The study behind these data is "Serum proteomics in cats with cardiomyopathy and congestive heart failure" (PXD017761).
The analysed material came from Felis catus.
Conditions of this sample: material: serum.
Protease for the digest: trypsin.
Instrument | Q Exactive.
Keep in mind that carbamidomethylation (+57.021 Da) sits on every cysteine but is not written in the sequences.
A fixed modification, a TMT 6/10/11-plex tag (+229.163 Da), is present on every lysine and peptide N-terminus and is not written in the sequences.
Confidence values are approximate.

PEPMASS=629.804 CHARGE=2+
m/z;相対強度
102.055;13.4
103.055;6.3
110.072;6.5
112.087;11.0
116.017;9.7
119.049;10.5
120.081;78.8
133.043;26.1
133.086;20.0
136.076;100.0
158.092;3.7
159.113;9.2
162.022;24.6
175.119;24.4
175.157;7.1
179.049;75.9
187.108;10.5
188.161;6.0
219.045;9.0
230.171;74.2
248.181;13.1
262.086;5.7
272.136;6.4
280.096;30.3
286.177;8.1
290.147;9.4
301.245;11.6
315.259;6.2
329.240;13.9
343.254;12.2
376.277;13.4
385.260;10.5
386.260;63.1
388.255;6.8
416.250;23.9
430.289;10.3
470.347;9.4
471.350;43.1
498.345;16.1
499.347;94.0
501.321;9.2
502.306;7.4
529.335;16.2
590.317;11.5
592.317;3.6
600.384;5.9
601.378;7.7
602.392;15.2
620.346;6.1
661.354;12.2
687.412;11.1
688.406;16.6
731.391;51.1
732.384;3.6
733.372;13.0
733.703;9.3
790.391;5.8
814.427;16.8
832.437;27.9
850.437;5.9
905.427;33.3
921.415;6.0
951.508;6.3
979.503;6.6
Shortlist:
* WLSDTFTC - 0.99
PTMs: only the fixed ones
Formula: C54[13C]4H84N11[15N]O17S
Calculated monoisotopic mass: 1257.5903 Da
Cleavages seen: 6 of 7
Measured neutral mass: 1257.593 Da
Specificity: one end was not made by the enzyme
What each peak is: {"y1": 179.049, "y2": 280.096, "b1": 416.250, "b2": 529.335, "b4": 731.391, "b5": 832.437, "b6": 979.503, "y2-H2O": 262.086, "b5-H2O": 814.427, "a1": 388.255, "a6": 951.508, "immonium F": 120.081, "immonium C(cam)": 133.043, "whole tag": 230.171}